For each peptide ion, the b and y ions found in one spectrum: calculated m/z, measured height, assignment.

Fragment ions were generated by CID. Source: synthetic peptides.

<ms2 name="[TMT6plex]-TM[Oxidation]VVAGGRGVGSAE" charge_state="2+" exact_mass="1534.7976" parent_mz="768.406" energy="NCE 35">
<peak_mz>1317.715 1205.594 1173.661 1058.559 1017.571 959.490 861.470 860.422 804.449 789.385 747.427 732.363 694.880 676.390 675.342 659.361 615.845 587.334 577.322 537.800 529.783 519.241 509.289 480.249 478.253 363.151 331.218</peak_mz>
<intensity>227 159 45 477 114 636 500 863 45 545 386 159 999 454 114 477 91 227 340 68 272 159 409 23 386 91 295</intensity>
<ion>"b12" "y13" "b10" "y12" "b8" "y11" "b7" "y10" "b6" "y9" "b5" "y8" "b13^2" "b4" "y7" "b12^2" "b11^2" "b10^2" "b3" "b9^2" "y12^2" "y6" "b8^2" "y11^2" "b2" "y4" "b1"</ion>
</ms2>

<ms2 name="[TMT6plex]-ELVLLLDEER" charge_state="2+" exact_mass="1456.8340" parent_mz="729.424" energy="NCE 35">
<peak_mz>1283.730 1154.687 1099.636 1025.644 986.552 910.617 887.483 797.533 774.399 684.449 661.315 571.365 548.231 472.297 444.245 433.204 359.213 331.161 304.162</peak_mz>
<intensity>190 410 340 999 290 320 400 609 210 629 160 589 100 430 90 719 330 110 500</intensity>
<ion>"b9" "b8" "y9" "b7" "y8" "b6" "y7" "b5" "y6" "b4" "y5" "b3" "y4" "b2" "y7^2" "y3" "b1" "y5^2" "y2"</ion>
</ms2>

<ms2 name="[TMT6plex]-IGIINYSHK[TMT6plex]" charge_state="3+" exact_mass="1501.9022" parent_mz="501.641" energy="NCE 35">
<peak_mz>990.582 903.550 877.473 763.430 740.487 626.444 600.367 580.835 564.324 513.360 439.240 400.276 382.219 376.276 343.254 300.687 257.171 188.642</peak_mz>
<intensity>210 120 30 70 659 300 460 70 170 999 160 50 210 739 40 320 20 20</intensity>
<ion>"b7" "b6" "y5" "y4" "b5" "b4" "y3" "y8^2" "b8^2" "b3" "y5^2" "b2" "y4^2" "y1" "b1" "y3^2" "y2^2" "y1^2"</ion>
</ms2>

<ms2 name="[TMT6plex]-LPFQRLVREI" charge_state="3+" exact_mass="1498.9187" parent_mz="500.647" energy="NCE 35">
<peak_mz>629.398 587.375 579.343 542.347 516.314 492.813 457.283 436.271 417.246 343.254</peak_mz>
<intensity>599 400 799 400 400 200 999 400 200 799</intensity>
<ion>"y5" "b3" "y9^2" "b7^2" "y4" "b6^2" "y7^2" "b5^2" "y3" "b1"</ion>
</ms2>

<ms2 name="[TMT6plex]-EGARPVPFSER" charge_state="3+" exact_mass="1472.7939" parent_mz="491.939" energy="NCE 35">
<peak_mz>839.494 831.436 650.348 643.372 635.315 585.827 558.301 542.311 538.262 529.791 487.271 468.777 420.250 416.234 391.194 370.716 359.213 322.190 318.161 304.162 175.119</peak_mz>
<intensity>10 360 999 10 360 220 200 160 30 20 70 40 130 50 20 20 70 589 60 10 180</intensity>
<ion>"b6" "y7" "b10^2" "b4" "y5" "b9^2" "y10^2" "b8^2" "y4" "y9^2" "b3" "b7^2" "b6^2" "b2" "y3" "b5^2" "b1" "b4^2" "y5^2" "y2" "y1"</ion>
</ms2>

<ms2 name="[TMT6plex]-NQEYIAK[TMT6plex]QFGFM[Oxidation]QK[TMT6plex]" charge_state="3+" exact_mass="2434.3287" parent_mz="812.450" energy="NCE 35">
<peak_mz>1784.974 1580.884 1433.815 1305.757 1130.587 1046.569 1030.537 1002.528 982.539 966.508 948.499 918.018 892.990 877.462 855.460 836.486 819.456 798.438 779.944 764.378 744.426 717.411 653.382 651.370 601.314 504.334 501.768 472.272 376.276 344.213</peak_mz>
<intensity>10 20 20 30 170 140 230 180 170 150 140 250 529 230 270 100 250 220 539 210 140 999 460 140 250 120 20 110 200 110</intensity>
<ion>"b11" "b9" "b8" "b7" "y7" "y13^2" "b13^2" "y6" "y12^2" "b12^2" "b6" "y11^2" "b11^2" "b5" "y5" "y10^2" "b10^2" "y4" "y9^2" "b4" "y8^2" "b8^2" "b7^2" "y3" "b3" "y2" "y6^2" "b2" "y1" "b1"</ion>
</ms2>

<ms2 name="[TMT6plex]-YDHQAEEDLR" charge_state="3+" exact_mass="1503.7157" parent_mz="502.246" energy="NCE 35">
<peak_mz>860.411 773.378 732.352 661.315 645.319 609.267 551.754 532.273 508.260 487.232 430.709 422.711 403.230 387.193 323.163 288.203 175.119</peak_mz>
<intensity>10 10 120 60 120 999 40 30 40 80 40 110 10 190 30 519 20</intensity>
<ion>"y7" "b4" "y6" "y5" "b3" "b8^2" "b7^2" "y4" "b2" "b6^2" "y7^2" "b5^2" "y3" "b4^2" "b3^2" "y2" "y1"</ion>
</ms2>